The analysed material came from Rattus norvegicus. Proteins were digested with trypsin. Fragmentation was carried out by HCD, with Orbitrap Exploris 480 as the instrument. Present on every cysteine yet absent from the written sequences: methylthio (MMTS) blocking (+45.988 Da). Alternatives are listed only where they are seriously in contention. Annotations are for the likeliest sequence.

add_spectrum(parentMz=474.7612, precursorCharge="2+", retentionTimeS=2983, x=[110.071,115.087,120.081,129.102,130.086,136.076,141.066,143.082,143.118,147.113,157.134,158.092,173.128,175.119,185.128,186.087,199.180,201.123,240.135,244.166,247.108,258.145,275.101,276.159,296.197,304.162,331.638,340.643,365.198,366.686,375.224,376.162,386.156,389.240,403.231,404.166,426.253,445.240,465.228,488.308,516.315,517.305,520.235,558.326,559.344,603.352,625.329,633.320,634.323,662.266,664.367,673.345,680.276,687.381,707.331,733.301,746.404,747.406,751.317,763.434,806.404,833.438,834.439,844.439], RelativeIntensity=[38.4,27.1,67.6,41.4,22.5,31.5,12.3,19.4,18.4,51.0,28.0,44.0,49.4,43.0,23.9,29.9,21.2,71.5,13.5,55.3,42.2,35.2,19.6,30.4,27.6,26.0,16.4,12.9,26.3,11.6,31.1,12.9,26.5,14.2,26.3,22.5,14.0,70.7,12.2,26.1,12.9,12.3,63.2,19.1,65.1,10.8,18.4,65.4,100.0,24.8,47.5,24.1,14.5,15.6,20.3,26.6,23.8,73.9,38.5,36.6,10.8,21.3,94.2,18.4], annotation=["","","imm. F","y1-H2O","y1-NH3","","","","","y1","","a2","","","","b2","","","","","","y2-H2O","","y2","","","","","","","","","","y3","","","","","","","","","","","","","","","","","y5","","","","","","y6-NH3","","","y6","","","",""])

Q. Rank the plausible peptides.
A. NAVFQLEK
Probability: 99%
Another precursor seems to contribute: EHHFEAIALVEK/3 at m/z 474.92, with y3 375.224, b3 404.166, y4 488.308, y5 559.344, b5 680.276, b6 751.317